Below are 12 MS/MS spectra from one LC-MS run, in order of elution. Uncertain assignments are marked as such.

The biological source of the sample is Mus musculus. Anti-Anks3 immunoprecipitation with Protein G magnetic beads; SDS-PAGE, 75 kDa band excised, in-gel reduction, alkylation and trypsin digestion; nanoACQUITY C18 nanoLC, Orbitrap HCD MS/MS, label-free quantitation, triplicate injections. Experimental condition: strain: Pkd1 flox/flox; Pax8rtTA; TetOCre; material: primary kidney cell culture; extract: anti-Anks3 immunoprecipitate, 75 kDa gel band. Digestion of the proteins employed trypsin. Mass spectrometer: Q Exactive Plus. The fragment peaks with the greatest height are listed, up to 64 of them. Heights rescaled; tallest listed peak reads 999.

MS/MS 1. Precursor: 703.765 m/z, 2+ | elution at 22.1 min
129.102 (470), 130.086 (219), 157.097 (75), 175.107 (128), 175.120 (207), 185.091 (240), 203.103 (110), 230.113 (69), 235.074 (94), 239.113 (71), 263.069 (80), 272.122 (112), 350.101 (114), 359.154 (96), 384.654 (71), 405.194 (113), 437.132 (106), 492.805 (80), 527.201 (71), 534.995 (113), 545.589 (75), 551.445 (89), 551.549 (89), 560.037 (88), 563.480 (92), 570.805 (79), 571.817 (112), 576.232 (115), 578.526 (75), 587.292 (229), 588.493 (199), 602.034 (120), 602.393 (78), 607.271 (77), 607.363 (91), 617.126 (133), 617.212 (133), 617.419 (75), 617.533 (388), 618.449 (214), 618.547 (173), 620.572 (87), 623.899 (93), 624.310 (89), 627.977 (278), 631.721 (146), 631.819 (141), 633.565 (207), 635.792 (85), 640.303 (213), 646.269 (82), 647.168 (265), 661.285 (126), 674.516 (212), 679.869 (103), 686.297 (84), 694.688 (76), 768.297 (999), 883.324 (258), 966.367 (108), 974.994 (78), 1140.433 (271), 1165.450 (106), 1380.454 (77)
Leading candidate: TTSSM[Oxidation]DPSDM[Dioxidation]MR (very low) or TTSSM[Oxidation]DPSDMM[Dioxidation]R (very low)
Assigned peaks, assuming the first: [(175.107, "a2"), (175.120, "y1"), (185.091, "b2-H2O"), (203.103, "b2"), (272.122, "b3-H2O"), (350.101, "internal SM[Oxidation]D"), (359.154, "b4-H2O"), (384.654, "y6++"), (437.132, "internal SSM[Oxidation]D"), (768.297, "y6"), (883.324, "y7"), (966.367, "y8-CH4SO"), (1140.433, "y10-CH4SO")]

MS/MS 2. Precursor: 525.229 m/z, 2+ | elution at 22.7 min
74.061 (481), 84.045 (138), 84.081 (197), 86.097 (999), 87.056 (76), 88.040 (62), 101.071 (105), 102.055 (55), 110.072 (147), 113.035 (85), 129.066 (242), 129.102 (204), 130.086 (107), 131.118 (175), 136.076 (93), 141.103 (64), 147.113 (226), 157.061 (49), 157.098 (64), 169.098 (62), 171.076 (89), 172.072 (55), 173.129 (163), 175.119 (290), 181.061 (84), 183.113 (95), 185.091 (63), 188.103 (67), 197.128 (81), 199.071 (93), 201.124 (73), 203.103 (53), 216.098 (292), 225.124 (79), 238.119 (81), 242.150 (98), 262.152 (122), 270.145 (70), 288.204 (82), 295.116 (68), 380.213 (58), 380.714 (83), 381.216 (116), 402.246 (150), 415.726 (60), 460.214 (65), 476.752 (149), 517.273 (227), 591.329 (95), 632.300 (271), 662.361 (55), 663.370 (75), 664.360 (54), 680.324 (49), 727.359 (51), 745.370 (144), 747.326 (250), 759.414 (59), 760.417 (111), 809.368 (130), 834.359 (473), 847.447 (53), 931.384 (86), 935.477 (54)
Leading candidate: TNSN[Deamidated]DDNIR (very high)
Assigned peaks: [(74.061, "a1"), (86.097, "L/I immonium"), (87.056, "N immonium"), (88.040, "D immonium"), (175.119, "y1"), (188.103, "a2"), (199.071, "b2-NH3"), (216.098, "b2"), (288.204, "y2"), (402.246, "y3"), (517.273, "y4"), (632.300, "y5"), (747.326, "y6"), (834.359, "y7"), (931.384, "y8-NH3")]

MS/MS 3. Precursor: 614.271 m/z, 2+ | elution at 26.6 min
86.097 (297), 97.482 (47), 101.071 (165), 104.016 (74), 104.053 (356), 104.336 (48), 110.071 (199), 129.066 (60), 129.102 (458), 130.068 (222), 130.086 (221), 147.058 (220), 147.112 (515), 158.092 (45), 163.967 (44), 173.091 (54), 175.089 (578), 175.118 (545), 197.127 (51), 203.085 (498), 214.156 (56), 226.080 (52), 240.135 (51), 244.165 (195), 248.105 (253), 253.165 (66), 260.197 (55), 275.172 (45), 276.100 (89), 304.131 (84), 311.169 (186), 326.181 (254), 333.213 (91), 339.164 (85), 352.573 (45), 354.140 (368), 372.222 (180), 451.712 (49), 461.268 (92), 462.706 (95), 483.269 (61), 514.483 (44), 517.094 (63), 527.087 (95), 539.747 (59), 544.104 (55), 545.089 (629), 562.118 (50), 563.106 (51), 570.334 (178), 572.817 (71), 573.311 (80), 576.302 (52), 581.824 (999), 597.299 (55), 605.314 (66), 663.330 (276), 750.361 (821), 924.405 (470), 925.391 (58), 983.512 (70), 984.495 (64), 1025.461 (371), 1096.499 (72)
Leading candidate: MATC[Propionamide]SSDQSVK (high)
Assigned peaks: [(101.071, "Q immonium"), (104.053, "M immonium"), (129.102, "y1-H2O"), (130.086, "y1-NH3"), (147.112, "y1"), (175.089, "a2"), (203.085, "b2"), (304.131, "b3"), (333.213, "y3"), (461.268, "y4"), (462.706, "y8++"), (539.747, "y10-H2O++"), (576.302, "y5"), (663.330, "y6"), (750.361, "y7"), (924.405, "y8"), (1025.461, "y9"), (1096.499, "y10")]

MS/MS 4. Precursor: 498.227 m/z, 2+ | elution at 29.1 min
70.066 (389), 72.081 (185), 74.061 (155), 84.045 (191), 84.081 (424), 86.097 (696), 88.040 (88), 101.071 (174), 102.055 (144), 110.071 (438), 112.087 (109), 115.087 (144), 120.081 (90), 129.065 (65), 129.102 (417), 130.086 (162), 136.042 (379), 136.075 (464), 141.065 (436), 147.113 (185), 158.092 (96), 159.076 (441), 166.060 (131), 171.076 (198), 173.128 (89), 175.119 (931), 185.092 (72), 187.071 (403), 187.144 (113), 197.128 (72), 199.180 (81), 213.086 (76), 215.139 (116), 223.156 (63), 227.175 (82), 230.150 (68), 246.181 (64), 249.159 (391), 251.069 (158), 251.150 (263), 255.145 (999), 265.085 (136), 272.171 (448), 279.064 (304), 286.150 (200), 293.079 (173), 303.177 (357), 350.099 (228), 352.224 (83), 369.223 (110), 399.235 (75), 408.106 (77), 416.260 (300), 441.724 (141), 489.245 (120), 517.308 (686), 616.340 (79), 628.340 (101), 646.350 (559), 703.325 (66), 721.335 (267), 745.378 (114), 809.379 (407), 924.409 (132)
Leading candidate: ADM[Dioxidation]ETLQR (high)
Assigned peaks: [(74.061, "T immonium"), (84.045, "E-H2O immonium"), (86.097, "L/I immonium"), (88.040, "D immonium"), (101.071, "Q immonium"), (102.055, "E immonium"), (112.087, "R-NH3 immonium"), (158.092, "y1-NH3"), (159.076, "a2"), (175.119, "y1"), (187.071, "b2"), (286.150, "y2-NH3"), (303.177, "y2"), (350.099, "b3"), (399.235, "y3-NH3"), (408.106, "internal DM[Dioxidation]E"), (416.260, "y3"), (517.308, "y4"), (628.340, "y5-H2O"), (646.350, "y5"), (809.379, "y6"), (924.409, "y7")]

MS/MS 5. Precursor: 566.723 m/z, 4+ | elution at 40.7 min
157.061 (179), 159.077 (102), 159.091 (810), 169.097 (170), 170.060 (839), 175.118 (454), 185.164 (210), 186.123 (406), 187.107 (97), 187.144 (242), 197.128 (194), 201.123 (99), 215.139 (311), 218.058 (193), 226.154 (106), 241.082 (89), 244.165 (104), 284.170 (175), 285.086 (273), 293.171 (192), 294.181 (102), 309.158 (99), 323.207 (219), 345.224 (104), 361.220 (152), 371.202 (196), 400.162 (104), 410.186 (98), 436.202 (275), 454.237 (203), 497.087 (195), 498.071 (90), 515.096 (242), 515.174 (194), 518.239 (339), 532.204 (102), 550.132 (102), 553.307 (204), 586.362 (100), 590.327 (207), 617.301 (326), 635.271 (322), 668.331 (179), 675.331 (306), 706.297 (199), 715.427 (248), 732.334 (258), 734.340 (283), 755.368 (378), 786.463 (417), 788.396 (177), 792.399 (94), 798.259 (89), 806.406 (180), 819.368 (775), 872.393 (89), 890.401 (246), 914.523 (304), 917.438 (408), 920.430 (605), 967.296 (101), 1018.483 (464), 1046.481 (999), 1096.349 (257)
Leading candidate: WDDDAHEDESSSASDVM[Oxidation]SHK (high)
Assigned peaks: [(159.091, "W immonium"), (284.170, "y2"), (309.158, "y5++"), (371.202, "y3"), (410.186, "y7++"), (454.237, "y4-CH4SO"), (518.239, "y4"), (553.307, "y5-CH4SO"), (617.301, "y5"), (668.331, "y6-CH4SO"), (732.334, "y6"), (755.368, "y7-CH4SO"), (819.368, "y7"), (872.393, "y8-H2O"), (890.401, "y8")]

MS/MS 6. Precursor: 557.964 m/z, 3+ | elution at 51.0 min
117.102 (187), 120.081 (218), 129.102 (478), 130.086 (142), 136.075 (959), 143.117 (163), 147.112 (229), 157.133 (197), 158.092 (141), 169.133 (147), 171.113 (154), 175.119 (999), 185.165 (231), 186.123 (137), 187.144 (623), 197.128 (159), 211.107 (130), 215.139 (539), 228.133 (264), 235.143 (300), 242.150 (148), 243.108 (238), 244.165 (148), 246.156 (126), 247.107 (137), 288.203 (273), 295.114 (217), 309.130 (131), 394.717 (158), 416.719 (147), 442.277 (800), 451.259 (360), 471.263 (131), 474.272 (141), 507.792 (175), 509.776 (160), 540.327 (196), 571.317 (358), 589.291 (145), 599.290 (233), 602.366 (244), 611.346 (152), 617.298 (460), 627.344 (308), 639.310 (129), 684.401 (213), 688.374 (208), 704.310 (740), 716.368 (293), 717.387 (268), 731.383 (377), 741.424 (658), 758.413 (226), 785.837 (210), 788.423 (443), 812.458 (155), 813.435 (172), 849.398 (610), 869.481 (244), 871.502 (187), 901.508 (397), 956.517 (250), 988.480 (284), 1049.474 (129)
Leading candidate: SR[Methyl]GGTGSVSGAGLEPVAR (moderate)
Assigned peaks: [(158.092, "b3++"), (175.119, "y1"), (242.150, "internal AGL"), (246.156, "y2"), (442.277, "y4"), (571.317, "y5"), (599.290, "b7-H2O"), (617.298, "b7"), (684.401, "y6"), (688.374, "a8"), (716.368, "b8"), (741.424, "y7"), (812.458, "y8"), (869.481, "y9"), (956.517, "y10"), (988.480, "b12")]

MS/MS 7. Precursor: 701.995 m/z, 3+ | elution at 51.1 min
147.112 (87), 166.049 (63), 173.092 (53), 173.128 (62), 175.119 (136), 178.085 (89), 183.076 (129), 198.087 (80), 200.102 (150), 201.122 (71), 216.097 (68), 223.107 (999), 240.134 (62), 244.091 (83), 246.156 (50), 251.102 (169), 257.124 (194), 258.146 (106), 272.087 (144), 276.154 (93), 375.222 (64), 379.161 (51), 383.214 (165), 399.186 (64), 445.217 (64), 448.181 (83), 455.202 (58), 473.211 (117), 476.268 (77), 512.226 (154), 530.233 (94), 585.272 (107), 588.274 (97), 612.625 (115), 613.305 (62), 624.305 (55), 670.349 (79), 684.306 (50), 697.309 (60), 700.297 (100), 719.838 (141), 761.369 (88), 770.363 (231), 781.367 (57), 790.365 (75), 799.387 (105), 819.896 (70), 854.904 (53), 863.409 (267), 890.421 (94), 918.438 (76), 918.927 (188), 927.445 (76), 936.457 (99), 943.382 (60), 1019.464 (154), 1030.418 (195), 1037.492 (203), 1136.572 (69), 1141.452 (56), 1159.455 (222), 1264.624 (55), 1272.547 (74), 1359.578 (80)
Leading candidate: SYQSVTC[Propionamide]QVTHEGHTVEK (high)
Assigned peaks: [(147.112, "y1"), (173.128, "internal VT-CO"), (198.087, "internal QS-H2O"), (201.122, "internal VT"), (216.097, "internal QS"), (223.107, "a2"), (251.102, "b2"), (258.146, "y2-H2O"), (276.154, "y2"), (375.222, "y3"), (379.161, "b3"), (448.181, "b4-H2O"), (476.268, "y4"), (624.305, "y11-NH3++"), (670.349, "y6"), (719.838, "y12++"), (770.363, "y13++"), (799.387, "y7"), (819.896, "y14++"), (854.904, "y15-NH3++"), (863.409, "y15++"), (918.438, "y8-H2O"), (918.927, "y16-NH3++"), (927.445, "y16++"), (936.457, "y8"), (1037.492, "y9"), (1136.572, "y10"), (1264.624, "y11")]

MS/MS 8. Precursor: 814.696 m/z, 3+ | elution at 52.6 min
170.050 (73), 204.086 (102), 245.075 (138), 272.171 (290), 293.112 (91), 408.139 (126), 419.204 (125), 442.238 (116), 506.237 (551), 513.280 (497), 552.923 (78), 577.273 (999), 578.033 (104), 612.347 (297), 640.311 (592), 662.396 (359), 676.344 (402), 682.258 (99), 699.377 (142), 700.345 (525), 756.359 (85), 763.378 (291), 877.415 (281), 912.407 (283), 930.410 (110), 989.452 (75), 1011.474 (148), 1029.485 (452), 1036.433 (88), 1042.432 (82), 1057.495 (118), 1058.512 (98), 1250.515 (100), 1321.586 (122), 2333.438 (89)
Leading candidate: ASNKPEESSVYEDENSVASM[Oxidation]PR (very high)
Assigned peaks: [(245.075, "internal ED"), (272.171, "y2"), (293.112, "internal YE"), (408.139, "internal YED"), (419.204, "y3"), (442.238, "y4-CH4SO"), (506.237, "y4"), (513.280, "y5-CH4SO"), (577.273, "y5"), (612.347, "y6-CH4SO"), (676.344, "y6"), (699.377, "y7-CH4SO"), (756.359, "b7"), (763.378, "y7"), (877.415, "y8"), (912.407, "b9-H2O"), (930.410, "b9"), (1011.474, "b10-H2O"), (1029.485, "b10"), (1250.515, "y11"), (1321.586, "b12")]

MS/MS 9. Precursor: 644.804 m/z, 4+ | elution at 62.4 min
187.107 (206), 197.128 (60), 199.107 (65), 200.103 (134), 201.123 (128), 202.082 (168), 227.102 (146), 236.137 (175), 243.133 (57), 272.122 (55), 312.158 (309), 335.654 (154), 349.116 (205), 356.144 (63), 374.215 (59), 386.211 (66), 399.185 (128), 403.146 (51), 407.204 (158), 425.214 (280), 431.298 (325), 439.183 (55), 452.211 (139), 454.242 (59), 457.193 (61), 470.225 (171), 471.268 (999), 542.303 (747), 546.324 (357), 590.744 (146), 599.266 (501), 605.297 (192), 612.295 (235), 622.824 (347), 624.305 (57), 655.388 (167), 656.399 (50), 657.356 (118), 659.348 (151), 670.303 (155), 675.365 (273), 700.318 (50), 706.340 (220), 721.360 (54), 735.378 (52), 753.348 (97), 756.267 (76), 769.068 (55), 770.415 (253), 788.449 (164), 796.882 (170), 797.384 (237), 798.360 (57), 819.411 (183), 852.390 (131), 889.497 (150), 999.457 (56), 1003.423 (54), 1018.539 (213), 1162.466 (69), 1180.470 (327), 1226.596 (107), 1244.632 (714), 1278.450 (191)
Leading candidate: SVPVDSAEAQSGGM[Oxidation]PEETLEN[Deamidated]GKVK (high)
Assigned peaks: [(187.107, "b2"), (202.082, "internal SGG"), (272.122, "internal AEA"), (312.158, "internal PVD"), (349.116, "internal SGGM[Oxidation]"), (356.144, "internal PEE"), (386.211, "y7-NH3++"), (399.185, "internal PVDS"), (403.146, "internal DSAE"), (431.298, "y4"), (457.193, "internal PEET"), (470.225, "internal PVDSA"), (546.324, "y5"), (599.266, "internal PVDSAE"), (622.824, "y11++"), (657.356, "y6-H2O"), (675.365, "y6"), (788.449, "y7"), (796.882, "y15++"), (797.384, "y15++ isotope"), (852.390, "y16-NH3++"), (889.497, "y8"), (1018.539, "y9"), (1244.632, "y11")]

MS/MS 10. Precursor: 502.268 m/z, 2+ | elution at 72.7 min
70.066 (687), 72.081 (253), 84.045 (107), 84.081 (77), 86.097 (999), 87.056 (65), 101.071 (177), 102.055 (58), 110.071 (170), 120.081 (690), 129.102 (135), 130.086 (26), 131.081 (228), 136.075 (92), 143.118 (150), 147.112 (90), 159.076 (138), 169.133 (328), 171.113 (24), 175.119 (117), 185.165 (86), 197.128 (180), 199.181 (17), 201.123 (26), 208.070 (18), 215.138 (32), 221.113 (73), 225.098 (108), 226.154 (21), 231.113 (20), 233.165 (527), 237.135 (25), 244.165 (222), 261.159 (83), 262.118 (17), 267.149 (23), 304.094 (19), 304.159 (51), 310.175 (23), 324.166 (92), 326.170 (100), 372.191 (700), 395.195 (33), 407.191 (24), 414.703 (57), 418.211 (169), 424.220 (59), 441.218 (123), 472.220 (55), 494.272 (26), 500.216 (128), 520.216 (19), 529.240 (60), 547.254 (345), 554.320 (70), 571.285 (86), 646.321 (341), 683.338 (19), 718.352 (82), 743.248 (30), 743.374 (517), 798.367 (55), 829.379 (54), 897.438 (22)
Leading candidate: LFPVEC[Propionamide]PK (high)
Assigned peaks: [(70.066, "P immonium"), (72.081, "V immonium"), (84.045, "E-H2O immonium"), (84.081, "K-NH3 immonium"), (86.097, "L/I immonium"), (102.055, "E immonium"), (120.081, "F immonium"), (129.102, "y1-H2O"), (130.086, "y1-NH3"), (147.112, "y1"), (169.133, "internal PV-CO"), (197.128, "internal PV"), (226.154, "y2-H2O"), (233.165, "a2"), (244.165, "y2"), (261.159, "b2"), (304.094, "internal EC[Propionamide]"), (326.170, "internal PVE"), (372.191, "y6++"), (418.211, "y3"), (500.216, "internal PVEC[Propionamide]"), (529.240, "y4-H2O"), (547.254, "y4"), (646.321, "y5"), (743.374, "y6")]

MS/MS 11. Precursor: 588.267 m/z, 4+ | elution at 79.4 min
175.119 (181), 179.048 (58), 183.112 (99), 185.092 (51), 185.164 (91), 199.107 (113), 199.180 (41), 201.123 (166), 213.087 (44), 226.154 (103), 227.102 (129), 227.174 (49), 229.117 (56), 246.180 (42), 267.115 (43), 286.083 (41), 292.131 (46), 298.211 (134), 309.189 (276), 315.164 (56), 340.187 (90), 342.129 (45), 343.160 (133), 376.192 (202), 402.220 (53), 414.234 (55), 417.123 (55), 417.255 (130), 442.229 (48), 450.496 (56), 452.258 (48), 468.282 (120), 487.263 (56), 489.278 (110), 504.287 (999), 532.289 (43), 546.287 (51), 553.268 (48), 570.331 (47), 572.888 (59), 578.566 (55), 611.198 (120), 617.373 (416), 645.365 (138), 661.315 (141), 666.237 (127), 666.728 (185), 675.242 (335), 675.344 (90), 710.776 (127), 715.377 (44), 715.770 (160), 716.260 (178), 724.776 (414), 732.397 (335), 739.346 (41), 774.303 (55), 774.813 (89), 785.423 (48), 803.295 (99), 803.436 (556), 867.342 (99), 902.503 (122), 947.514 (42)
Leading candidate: KPELPDGDNDDDVVADISNRK plus a calcium ion in place of two protons (+37.947 Da), site not determined (low)
Assigned peaks: [(183.112, "internal IS-H2O"), (185.092, "internal PD-CO"), (199.107, "internal PE-CO"), (201.123, "internal IS"), (213.087, "internal PD"), (226.154, "b2"), (227.102, "internal PE"), (229.117, "internal DI"), (309.189, "y5++"), (315.164, "internal ISN"), (340.187, "internal PEL"), (402.220, "y7++"), (417.255, "y3"), (468.282, "b4"), (487.263, "y4-NH3"), (504.287, "y4"), (617.373, "y5"), (666.237, "b12-H2O++"), (666.728, "b12-NH3++"), (675.242, "b12++"), (715.377, "y6-NH3"), (715.770, "b13-H2O++"), (716.260, "b13-NH3++"), (724.776, "b13++"), (732.397, "y6"), (774.303, "b14++"), (785.423, "y7-H2O"), (803.436, "y7"), (867.342, "b16++"), (902.503, "y8")]

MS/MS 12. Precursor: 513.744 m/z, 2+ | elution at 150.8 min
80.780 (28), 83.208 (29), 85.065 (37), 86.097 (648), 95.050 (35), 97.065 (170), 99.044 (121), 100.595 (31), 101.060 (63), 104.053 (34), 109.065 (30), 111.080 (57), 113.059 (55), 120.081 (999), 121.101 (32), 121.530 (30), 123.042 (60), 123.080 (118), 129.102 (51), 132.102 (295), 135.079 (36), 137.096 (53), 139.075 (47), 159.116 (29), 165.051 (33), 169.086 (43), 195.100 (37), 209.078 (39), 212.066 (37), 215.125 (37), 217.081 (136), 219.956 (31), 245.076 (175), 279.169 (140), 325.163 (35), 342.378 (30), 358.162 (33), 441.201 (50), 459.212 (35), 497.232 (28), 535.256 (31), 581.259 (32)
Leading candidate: DELTMSAFL (very high)
Assigned peaks: [(86.097, "L/I immonium"), (104.053, "M immonium"), (120.081, "F immonium"), (132.102, "y1"), (217.081, "a2"), (245.076, "b2"), (279.169, "y2"), (358.162, "b3"), (441.201, "b4-H2O"), (459.212, "b4")]